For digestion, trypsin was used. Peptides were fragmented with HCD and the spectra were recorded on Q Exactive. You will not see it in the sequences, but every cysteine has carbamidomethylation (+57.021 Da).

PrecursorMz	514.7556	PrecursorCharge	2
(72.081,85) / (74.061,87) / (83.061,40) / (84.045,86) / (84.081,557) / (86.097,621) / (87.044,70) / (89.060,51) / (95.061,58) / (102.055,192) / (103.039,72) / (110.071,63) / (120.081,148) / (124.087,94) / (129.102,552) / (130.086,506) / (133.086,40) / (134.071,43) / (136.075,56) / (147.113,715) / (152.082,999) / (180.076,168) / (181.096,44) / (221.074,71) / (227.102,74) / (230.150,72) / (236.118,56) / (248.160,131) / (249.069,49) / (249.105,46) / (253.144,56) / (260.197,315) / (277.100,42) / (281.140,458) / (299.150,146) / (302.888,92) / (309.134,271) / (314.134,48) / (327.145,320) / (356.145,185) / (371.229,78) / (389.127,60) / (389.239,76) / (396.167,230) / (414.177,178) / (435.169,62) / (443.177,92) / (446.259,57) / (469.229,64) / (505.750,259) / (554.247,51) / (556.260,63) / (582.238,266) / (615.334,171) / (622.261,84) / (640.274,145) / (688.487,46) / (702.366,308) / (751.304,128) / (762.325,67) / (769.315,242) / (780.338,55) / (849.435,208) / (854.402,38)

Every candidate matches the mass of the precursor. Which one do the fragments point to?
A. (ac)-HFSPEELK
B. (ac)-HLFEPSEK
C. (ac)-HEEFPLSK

A, peptide (ac)-HFSPEELK. Compare the matched b and y ions: 11 for A, 3 for B and 3 for C.

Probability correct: 0.90
Fragment annotation:
- imm. E-18, 84.045
- imm. K-17, 84.081
- imm. L/I, 86.097
- imm. E, 102.055
- imm. H, 110.071
- imm. F, 120.081
- y1-18, 129.102
- y1-17, 130.086
- y1, 147.113
- a1, 152.082
- b1, 180.076
- int. PE, 227.102
- y2, 260.197
- a2, 299.150
- b2-18, 309.134
- int. SPE, 314.134
- b2, 327.145
- int. PEE, 356.145
- y3-18, 371.229
- y3, 389.239
- b3-18, 396.167
- b3, 414.177
- int. SPEE, 443.177
- int. PEEL, 469.229
- prec-18(2+), 505.750
- y5, 615.334
- b5-18, 622.261
- b5, 640.274
- y6, 702.366
- b6-18, 751.304
- b6, 769.315
- y7, 849.435